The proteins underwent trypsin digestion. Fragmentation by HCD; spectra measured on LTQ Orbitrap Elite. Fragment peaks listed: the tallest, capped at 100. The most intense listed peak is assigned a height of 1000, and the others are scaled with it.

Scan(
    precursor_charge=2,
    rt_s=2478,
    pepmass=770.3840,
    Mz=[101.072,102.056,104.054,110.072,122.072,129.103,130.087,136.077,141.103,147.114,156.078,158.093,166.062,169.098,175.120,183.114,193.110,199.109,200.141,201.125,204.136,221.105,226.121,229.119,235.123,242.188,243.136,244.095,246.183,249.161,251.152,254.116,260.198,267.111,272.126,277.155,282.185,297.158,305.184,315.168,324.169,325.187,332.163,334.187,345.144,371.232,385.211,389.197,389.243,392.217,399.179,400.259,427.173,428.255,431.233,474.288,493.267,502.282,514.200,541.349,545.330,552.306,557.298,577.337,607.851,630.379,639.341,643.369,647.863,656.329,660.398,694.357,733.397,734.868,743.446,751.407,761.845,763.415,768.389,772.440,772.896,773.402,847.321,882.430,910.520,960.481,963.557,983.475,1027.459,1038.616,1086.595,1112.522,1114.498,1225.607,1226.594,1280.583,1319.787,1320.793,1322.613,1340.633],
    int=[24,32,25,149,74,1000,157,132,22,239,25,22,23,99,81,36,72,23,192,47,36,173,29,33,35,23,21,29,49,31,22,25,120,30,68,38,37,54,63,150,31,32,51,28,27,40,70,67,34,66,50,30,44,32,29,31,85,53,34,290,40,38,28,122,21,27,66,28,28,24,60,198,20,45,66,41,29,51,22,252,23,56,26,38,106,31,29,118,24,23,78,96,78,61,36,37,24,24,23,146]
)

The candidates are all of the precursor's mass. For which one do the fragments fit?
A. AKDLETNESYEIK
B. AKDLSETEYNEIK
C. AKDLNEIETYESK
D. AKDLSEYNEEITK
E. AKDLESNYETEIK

A
Compare the matched b and y ions: 17 for A, 11 for B, 8 for C, 8 for D and 13 for E.

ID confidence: 99%
Peak annotations: immonium E = 102.056 | y1-H2O = 129.103 | y1-NH3 = 130.087 | immonium Y = 136.077 | y1 = 147.114 | b2-NH3 = 183.114 | b2 = 200.141 | y2-H2O = 242.188 | y2 = 260.198 | b3-H2O = 297.158 | b3 = 315.168 | ETN internal = 345.144 | y3-H2O = 371.232 | y3 = 389.243 | a4 = 400.259 | b4 = 428.255 | y4 = 552.306 | b5 = 557.298 | y5 = 639.341 | y12²⁺ = 734.868 | y6 = 768.389 | y7 = 882.430 | y8 = 983.475 | y9 = 1112.522 | y10 = 1225.607 | b11 = 1280.583 | y11-H2O = 1322.613 | y11 = 1340.633